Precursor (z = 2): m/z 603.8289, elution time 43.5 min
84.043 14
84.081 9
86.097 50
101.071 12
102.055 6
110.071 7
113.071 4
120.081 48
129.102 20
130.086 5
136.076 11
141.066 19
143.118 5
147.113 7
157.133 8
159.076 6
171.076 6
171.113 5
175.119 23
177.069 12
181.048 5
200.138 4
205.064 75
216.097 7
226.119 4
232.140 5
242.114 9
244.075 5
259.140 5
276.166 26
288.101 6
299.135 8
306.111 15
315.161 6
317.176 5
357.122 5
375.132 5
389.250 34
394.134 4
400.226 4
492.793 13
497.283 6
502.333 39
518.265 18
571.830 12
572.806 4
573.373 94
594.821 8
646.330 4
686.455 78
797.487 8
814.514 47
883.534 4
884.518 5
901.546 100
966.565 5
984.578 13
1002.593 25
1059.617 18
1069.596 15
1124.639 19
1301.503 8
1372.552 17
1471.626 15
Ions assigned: y(1) 175.119 | y(2) 276.166 | y(3) 389.250 | y(4) 502.333 | y(5) 573.373 | y(6) 686.455 | y(7) 814.514 | y(8) 901.546 | y(9) 1002.593 | y(10) 1059.617 | b(2) 205.064 | b(3) 306.111 | y(2)-NH3 259.140 | y(7)-NH3 797.487 | y(8)-H2O 883.534 | y(8)-NH3 884.518 | y(9)-H2O 984.578 | y(9)-H2O(2+) 492.793 | b(2)-CH4SO 141.066 | b(3)-CH4SO 242.114 | b(3)-H2O 288.101 | b(4)-H2O 375.132 | a(2) 177.069 | p-CH4SO(2+) 571.830 | p-H2O(2+) 594.821 | GT internal 159.076 | SQ internal 216.097 | imm(Q-NH3) 84.043 | imm(L/I) 86.097 | imm(Q) 101.071
Assignment: M(ox)GTSQLALLTR
Conf.: very high
Modifications: oxidation on M1
Calculated mass: 1205.6438 Da
Precursor mass error: -0.5 ppm
Protein: Translation initiation factor eIF2B subunit alpha (SMACR_01798, A0A8S9A2V9)
Organism: Sordaria macrospora
Neutral mass: 1205.643 Da
Order taken from the database: none

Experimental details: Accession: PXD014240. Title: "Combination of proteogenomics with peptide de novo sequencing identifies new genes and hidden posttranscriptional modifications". Organism(s): Sordaria macrospora. Cleavage enzyme: trypsin.